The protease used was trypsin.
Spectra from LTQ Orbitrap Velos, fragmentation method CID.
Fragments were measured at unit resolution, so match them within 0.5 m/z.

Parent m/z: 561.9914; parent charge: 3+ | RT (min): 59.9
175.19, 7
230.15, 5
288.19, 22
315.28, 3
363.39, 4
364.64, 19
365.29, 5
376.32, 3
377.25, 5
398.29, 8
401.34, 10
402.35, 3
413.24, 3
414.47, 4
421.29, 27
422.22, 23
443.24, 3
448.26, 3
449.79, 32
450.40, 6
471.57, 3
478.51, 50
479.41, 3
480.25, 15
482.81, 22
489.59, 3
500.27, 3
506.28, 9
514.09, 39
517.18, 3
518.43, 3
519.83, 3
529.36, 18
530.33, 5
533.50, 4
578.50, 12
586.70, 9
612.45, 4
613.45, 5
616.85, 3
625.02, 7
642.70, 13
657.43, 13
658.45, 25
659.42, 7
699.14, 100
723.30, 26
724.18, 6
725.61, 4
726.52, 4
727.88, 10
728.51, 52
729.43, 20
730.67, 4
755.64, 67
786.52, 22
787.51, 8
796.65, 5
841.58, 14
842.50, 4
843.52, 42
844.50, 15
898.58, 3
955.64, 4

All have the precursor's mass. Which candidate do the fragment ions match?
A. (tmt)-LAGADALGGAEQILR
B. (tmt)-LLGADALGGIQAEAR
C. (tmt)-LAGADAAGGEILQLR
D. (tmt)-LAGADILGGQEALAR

Choose A, (tmt)-LAGADALGGAEQILR. Counting the matched b and y ions gives 18 for A, 4 for B, 11 for C and 6 for D.

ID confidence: 0.99
Assignments: {"y1": 175.19, "y2": 288.19, "a1": 315.28, "y3": 401.34, "y3 M+1": 402.35, "b2": 414.47, "b7^2": 421.29, "b8^2": 449.79, "b9^2": 478.51, "b10^2": 514.09, "y4": 529.36, "y4 M+1": 530.33, "b11^2": 578.50, "b12^2": 642.70, "b5": 657.43, "y5": 658.45, "y5 M+1": 659.42, "b13^2": 699.14, "b6": 728.51, "y6": 729.43, "b14^2": 755.64, "y7": 786.52, "y7 M+1": 787.51, "b7": 841.58, "b7 M+1": 842.50, "y8": 843.52, "y8 M+1": 844.50, "b8": 898.58, "b9": 955.64}